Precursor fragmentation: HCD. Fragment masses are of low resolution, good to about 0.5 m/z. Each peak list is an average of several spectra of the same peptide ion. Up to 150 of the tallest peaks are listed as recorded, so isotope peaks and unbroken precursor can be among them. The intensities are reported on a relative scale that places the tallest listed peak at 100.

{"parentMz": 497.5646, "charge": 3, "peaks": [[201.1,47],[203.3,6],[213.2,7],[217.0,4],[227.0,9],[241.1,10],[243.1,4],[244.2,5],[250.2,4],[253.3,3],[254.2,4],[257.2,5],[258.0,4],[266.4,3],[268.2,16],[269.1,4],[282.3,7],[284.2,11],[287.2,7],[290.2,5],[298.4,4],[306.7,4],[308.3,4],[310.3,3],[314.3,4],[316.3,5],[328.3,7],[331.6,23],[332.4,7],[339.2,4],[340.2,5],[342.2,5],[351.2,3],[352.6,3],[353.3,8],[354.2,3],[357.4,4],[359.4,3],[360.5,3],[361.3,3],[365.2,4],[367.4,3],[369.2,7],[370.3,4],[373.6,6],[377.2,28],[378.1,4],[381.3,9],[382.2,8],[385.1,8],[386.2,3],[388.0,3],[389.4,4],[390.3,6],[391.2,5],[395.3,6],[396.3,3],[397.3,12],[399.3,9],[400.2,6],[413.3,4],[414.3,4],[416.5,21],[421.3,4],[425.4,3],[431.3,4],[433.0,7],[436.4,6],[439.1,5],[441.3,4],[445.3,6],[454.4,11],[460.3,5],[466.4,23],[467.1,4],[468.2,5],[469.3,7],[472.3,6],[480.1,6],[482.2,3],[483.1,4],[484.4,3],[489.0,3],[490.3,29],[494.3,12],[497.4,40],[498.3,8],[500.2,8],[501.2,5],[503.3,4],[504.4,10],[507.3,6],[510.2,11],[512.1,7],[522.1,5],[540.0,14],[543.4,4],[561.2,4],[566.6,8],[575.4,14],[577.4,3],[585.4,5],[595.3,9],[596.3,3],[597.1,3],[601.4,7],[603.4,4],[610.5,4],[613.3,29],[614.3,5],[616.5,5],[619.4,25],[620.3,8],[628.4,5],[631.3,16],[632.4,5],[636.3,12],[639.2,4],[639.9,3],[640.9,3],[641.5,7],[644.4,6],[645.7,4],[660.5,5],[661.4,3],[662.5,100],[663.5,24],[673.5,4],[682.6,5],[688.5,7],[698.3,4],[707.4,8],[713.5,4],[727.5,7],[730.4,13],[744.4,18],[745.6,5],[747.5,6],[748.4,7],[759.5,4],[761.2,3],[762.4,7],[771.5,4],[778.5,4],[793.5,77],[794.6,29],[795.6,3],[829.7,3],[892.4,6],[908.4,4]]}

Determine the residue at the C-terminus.
Arginine (R)

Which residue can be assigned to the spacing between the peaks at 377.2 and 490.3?
The residue matching the gap of 113.1 is leucine or isoleucine (L/I), residue mass 113.1.

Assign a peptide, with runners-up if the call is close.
{"IPEGESMQELSDR": "firm, 99%"}

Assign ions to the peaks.
290.2	y2
340.2	b3
377.2	y3
378.1	y3 iso1
397.3	b4
490.3	y4
595.3	b6-H2O
596.3	b6-H2O iso1
613.3	b6
614.3	b6 iso1
619.4	y5
620.3	y5 iso1
730.4	y6-NH3
744.4	b7

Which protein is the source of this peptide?
Probable phosphoglycerate mutase GpmB (gpmB, P0A7A2), residues 116 to 128.

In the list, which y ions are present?
y2, y3, y4 and y5.